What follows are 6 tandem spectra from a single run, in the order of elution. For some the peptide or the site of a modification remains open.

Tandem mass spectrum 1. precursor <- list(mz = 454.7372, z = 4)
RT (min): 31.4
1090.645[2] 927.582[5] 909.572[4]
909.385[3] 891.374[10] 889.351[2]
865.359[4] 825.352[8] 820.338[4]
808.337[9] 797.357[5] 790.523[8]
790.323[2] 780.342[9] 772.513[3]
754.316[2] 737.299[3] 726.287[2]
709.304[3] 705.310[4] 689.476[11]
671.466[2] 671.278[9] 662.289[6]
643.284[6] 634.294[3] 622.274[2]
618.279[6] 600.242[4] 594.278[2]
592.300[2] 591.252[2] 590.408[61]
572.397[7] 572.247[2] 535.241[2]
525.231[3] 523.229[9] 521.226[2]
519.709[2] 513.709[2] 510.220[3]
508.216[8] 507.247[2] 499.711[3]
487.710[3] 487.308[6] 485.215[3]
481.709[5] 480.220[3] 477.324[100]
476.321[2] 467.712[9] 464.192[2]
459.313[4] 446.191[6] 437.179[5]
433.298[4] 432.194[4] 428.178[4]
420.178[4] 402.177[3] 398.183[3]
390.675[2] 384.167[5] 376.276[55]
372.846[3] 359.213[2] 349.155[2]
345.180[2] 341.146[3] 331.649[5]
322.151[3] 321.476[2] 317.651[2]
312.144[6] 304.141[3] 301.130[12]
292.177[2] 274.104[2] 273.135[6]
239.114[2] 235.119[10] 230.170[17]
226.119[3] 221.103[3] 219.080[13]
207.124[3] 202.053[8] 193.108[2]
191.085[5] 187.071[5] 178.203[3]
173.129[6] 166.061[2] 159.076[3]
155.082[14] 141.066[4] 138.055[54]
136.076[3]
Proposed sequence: AM(+15.99)ADSPHYHTVLTK(+229.16)
Certainty: 99%
Runners-up: nothing close
Explained intensity: 60%
Backbone bonds with an ion: 8 of 13
From protein: Cystathionine beta-synthase (Cbs, Q91WT9)
Peak labels:
136.076 → Imm-Y
155.082 → b(2)-CH4SO
159.076 → internal AD-CO
187.071 → internal AD
191.085 → a(2)
207.124 → internal PH-CO
219.080 → b(2)
221.103 → internal HT-H2O
226.119 → b(3)-CH4SO
230.170 → whole tag
235.119 → internal PH
239.114 → internal HT
273.135 → internal HY-CO
274.104 → internal ADS
301.130 → internal HY
304.141 → internal SPH-H2O
322.151 → internal SPH
341.146 → b(4)-CH4SO
376.276 → y(1)
384.167 → internal YHT-H2O
398.183 → internal PHY
402.177 → internal YHT
428.178 → b(5)-CH4SO
437.179 → internal DSPH
459.313 → y(2)-H2O
477.324 → y(2)
485.215 → internal SPHY
513.709 → b(9)(2+)
525.231 → b(6)-CH4SO
535.241 → internal PHYH
572.397 → y(3)-H2O
590.408 → y(3)
662.289 → b(7)-CH4SO
671.466 → y(4)-H2O
689.476 → y(4)
726.287 → b(7)
772.513 → y(5)-H2O
790.523 → y(5)
825.352 → b(8)-CH4SO
889.351 → b(8)
909.572 → y(6)-H2O
927.582 → y(6)
1090.645 → y(7)

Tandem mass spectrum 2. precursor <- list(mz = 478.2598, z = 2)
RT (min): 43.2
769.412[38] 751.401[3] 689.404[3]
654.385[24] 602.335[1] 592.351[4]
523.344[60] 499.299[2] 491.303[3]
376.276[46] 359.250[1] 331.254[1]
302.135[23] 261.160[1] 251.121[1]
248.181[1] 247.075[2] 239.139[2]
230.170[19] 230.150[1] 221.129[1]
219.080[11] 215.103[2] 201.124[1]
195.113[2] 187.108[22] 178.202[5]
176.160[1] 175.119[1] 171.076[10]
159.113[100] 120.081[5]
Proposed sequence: unknown

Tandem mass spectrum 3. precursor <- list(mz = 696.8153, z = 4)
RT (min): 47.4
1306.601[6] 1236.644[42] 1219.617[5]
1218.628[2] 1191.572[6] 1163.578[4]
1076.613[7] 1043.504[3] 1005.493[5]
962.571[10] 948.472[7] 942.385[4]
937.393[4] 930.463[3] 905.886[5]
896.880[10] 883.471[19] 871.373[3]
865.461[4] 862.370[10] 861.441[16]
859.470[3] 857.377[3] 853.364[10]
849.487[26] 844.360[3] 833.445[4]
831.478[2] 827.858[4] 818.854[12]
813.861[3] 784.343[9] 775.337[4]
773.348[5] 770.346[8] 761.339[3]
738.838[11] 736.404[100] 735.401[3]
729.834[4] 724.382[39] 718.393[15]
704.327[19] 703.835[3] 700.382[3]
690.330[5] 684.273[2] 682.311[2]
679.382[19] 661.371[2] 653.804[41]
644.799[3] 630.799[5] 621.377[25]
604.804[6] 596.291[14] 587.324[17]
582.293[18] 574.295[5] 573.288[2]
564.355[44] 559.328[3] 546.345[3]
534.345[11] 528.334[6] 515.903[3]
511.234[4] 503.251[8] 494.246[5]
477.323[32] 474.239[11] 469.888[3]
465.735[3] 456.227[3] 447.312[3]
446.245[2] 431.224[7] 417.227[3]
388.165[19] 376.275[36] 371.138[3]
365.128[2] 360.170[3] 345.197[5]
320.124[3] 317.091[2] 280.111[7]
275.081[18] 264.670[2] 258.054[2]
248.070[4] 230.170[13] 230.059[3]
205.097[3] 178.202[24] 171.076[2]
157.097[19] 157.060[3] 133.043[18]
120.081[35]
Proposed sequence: (+229.16)-DELHHSGWN(+0.98)TC(+57.02)SSC(+57.02)FGDSTK(+229.16)
Certainty: 99%
Runners-up: nothing close
Explained intensity: 63%
Backbone bonds with an ion: 19 of 19
Peak labels:
120.081 → Imm-F
133.043 → Imm-C(cam)
205.097 → internal FG
230.059 → internal C(+57.02)S-H2O
230.170 → whole tag
248.070 → internal C(+57.02)S
320.124 → internal FGD
345.197 → b(1)
365.128 → internal C(+57.02)FG
376.275 → y(1)
431.224 → b(5)(2+)
446.245 → a(2)
456.227 → b(2)-H2O
465.735 → b(6)-H2O(2+)
469.888 → b(10)(3+)
474.239 → b(2)
477.323 → y(2)
494.246 → b(7)-H2O(2+)
503.251 → b(7)(2+)
546.345 → y(3)-H2O
559.328 → a(3)
564.355 → y(3)
587.324 → b(3)
596.291 → b(8)(2+)
644.799 → b(9)-H2O(2+)
653.804 → b(9)(2+)
661.371 → y(4)-H2O
679.382 → y(4)
704.327 → b(10)(2+)
718.393 → y(5)-H2O
724.382 → b(4)
736.404 → y(5)
775.337 → b(11)-H2O(2+)
784.343 → b(11)(2+)
818.854 → b(12)-H2O(2+)
827.858 → b(12)(2+)
833.445 → a(5)
861.441 → b(5)
862.370 → b(13)-H2O(2+)
865.461 → y(6)-H2O
871.373 → b(13)(2+)
883.471 → y(6)
930.463 → b(6)-H2O
942.385 → b(14)-H2O(2+)
948.472 → b(6)
1005.493 → b(7)
1043.504 → y(7)
1163.578 → a(8)
1191.572 → b(8)
1306.601 → b(9)

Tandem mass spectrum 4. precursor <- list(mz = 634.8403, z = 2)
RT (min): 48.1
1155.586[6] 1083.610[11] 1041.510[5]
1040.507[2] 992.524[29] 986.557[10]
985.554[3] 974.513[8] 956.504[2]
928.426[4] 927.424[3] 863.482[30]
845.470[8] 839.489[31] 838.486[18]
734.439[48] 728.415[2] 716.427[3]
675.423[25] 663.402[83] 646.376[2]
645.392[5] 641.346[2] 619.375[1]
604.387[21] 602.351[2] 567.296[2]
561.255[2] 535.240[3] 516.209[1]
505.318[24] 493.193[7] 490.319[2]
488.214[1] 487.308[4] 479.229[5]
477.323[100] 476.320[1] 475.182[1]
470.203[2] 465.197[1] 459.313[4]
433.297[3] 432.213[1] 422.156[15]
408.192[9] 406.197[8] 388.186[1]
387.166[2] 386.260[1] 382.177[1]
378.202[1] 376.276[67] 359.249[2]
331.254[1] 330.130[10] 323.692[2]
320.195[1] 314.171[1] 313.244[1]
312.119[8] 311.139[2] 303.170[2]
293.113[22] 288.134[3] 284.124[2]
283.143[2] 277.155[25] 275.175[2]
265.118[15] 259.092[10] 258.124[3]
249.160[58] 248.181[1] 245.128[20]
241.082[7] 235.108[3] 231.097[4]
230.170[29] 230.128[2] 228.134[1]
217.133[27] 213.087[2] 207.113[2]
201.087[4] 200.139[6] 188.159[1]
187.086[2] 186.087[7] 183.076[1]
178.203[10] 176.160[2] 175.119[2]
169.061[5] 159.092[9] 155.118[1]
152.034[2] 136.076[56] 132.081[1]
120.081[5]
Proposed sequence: IYEEAWTK(+229.16)
Certainty: 99%
Runners-up: nothing close
Explained intensity: 69%
Backbone bonds with an ion: 7 of 7
From protein: N-alpha-acetyltransferase 15, NatA auxiliary subunit (Naa15, Q80UM3)
Peak labels:
136.076 → Imm-Y
159.092 → Imm-W
183.076 → internal EA-H2O
201.087 → internal EA
230.128 → internal AW-CO
230.170 → whole tag
231.097 → internal EE-CO
241.082 → internal EE-H2O
249.160 → a(2)
258.124 → internal AW
259.092 → internal EE
265.118 → internal YE-CO
277.155 → b(2)
288.134 → internal WT
293.113 → internal YE
312.119 → internal EEA-H2O
330.130 → internal EEA
359.249 → y(1)-NH3
376.276 → y(1)
378.202 → a(3)
387.166 → internal EAW
388.186 → b(3)-H2O
406.197 → b(3)
422.156 → internal YEE
459.313 → y(2)-H2O
477.323 → y(2)
488.214 → internal EAWT
493.193 → internal YEEA
516.209 → internal EEAW
535.240 → b(4)
645.392 → y(3)-H2O
646.376 → y(3)-NH3
663.402 → y(3)
716.427 → y(4)-H2O
734.439 → y(4)
845.470 → y(5)-H2O
863.482 → y(5)
974.513 → y(6)-H2O
992.524 → y(6)
1155.586 → y(7)

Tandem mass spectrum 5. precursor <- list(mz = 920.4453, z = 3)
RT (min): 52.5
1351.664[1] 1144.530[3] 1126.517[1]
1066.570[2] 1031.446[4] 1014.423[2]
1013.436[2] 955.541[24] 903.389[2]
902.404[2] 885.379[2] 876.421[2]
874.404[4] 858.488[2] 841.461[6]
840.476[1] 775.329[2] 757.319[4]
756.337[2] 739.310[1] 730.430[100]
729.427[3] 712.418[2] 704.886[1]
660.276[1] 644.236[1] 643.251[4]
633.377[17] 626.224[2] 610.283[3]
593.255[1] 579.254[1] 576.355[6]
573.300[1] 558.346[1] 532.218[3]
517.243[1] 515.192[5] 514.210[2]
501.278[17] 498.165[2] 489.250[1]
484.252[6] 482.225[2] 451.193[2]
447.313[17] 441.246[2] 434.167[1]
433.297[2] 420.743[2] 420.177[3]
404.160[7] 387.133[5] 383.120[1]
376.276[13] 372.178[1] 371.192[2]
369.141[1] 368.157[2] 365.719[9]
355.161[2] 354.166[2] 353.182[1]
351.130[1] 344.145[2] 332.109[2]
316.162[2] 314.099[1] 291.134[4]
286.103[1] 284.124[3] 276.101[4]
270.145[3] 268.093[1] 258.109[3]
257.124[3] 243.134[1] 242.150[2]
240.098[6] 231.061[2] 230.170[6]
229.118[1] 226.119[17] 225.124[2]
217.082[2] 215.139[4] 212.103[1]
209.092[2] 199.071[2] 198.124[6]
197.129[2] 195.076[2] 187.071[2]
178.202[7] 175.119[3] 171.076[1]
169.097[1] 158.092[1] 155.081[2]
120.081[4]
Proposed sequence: ELEQQM(+15.99)QQILDDTSEPQPGEAK(+229.16)
Certainty: 99%
Runners-up: nothing close
Explained intensity: 73%
Backbone bonds with an ion: 13 of 21
From protein: Carnitine O-palmitoyltransferase 1, liver isoform (Cpt1a, P97742)
Peak labels:
155.081 → internal PG
187.071 → internal GE
198.124 → internal PQ-CO
199.071 → internal DT-H2O
215.139 → a(2)
217.082 → internal DT
225.124 → b(2)-H2O
226.119 → internal PQ
229.118 → internal LD
230.170 → whole tag
231.061 → internal DD
240.098 → internal EQ-H2O
242.150 → internal QI
243.134 → b(2)
257.124 → internal QQ
258.109 → internal EQ
276.101 → internal QM(+15.99)
284.124 → internal PGE
314.099 → internal DDT-H2O
332.109 → internal DDT
344.145 → internal LDD
353.182 → internal LEQ-H2O
354.166 → b(3)-H2O
355.161 → internal EPQ
365.719 → y(5)(2+)
371.192 → internal LEQ
372.178 → b(3)
376.276 → y(1)
404.160 → internal QQM(+15.99)
420.743 → y(6)-H2O(2+)
447.313 → y(2)
482.225 → b(4)-H2O
517.243 → internal M(+15.99)QQI
532.218 → internal QQM(+15.99)Q
558.346 → y(3)-H2O
576.355 → y(3)
610.283 → b(5)-H2O
633.377 → y(4)
712.418 → y(5)-H2O
730.430 → y(5)
757.319 → b(6)-H2O
775.329 → b(6)
840.476 → y(6)-H2O
841.461 → y(6)-NH3
858.488 → y(6)
885.379 → b(7)-H2O
903.389 → b(7)
955.541 → y(7)
1013.436 → b(8)-H2O
1014.423 → b(8)-NH3
1031.446 → b(8)
1066.570 → y(8)-H2O
1126.517 → b(9)-H2O
1144.530 → b(9)

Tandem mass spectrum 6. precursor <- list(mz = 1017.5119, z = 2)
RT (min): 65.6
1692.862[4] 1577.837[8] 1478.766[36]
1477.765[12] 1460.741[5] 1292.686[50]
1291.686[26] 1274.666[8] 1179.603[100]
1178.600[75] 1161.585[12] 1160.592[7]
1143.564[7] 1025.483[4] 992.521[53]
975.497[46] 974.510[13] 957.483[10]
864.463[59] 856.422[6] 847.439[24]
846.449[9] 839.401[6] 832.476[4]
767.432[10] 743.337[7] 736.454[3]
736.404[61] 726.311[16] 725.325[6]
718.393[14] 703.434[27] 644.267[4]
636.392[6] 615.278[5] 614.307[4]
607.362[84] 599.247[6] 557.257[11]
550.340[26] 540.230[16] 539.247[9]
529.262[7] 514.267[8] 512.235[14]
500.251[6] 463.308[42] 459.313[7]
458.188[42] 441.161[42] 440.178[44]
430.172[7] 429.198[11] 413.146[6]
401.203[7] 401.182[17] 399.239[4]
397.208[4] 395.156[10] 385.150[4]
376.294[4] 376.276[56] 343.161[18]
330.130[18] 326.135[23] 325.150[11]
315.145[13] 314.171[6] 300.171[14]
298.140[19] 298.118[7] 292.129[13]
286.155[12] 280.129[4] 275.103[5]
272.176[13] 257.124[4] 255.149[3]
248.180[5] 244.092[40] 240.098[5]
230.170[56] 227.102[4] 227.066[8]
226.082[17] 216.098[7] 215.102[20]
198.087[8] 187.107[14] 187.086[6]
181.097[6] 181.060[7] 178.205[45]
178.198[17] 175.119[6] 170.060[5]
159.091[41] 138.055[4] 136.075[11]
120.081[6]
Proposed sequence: QDVDVWLWQQEGSSK(+229.16)
Certainty: 99%
Runners-up: nothing close
Explained intensity: 75%
Backbone bonds with an ion: 13 of 14
From protein: 3-hydroxyanthranilate 3,4-dioxygenase (Haao, Q78JT3)
Peak labels:
159.091 → Imm-W
187.107 → internal DV-CO
215.102 → internal DV
216.098 → a(2)
226.082 → b(2)-H2O
227.066 → b(2)-NH3
230.170 → whole tag
244.092 → b(2)
257.124 → internal QQ
272.176 → internal WL-CO
286.155 → internal VW
300.171 → internal WL
314.171 → internal VDV
315.145 → internal WQ
325.150 → b(3)-H2O
326.135 → b(3)-NH3
330.130 → internal DVD
343.161 → b(3)
376.276 → y(1)
399.239 → internal VWL
401.182 → internal DVW
429.198 → internal DVDV
440.178 → b(4)-H2O
441.161 → b(4)-NH3
458.188 → b(4)
463.308 → y(2)
500.251 → internal VDVW
514.267 → internal DVWL
529.262 → a(5)
539.247 → b(5)-H2O
540.230 → b(5)-NH3
550.340 → y(3)
557.257 → b(5)
607.362 → y(4)
614.307 → internal WLWQ
718.393 → y(5)-H2O
725.325 → b(6)-H2O
726.311 → b(6)-NH3
736.404 → y(5)
743.337 → b(6)
839.401 → b(7)-NH3
847.439 → y(6)-NH3
856.422 → b(7)
864.463 → y(6)
974.510 → y(7)-H2O
975.497 → y(7)-NH3
992.521 → y(7)
1160.592 → y(8)-H2O
1161.585 → y(8)-NH3
1178.600 → y(8)
1179.603 → y(8) isotope
1274.666 → y(9)-NH3
1291.686 → y(9)
1460.741 → y(10)-NH3
1477.765 → y(10)

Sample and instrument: The sample derives from Mus musculus. Experimental condition: run type: fraction series; material: liver; genotype: Hlcs floxed; time: 24 h fasted; tmt mix: eGFP-injected control and iCre-injected Hlcs liver knockout; fraction: 17. The sample was digested using trypsin. The instrument was Orbitrap Fusion Lumos, and the fragmentation method was HCD.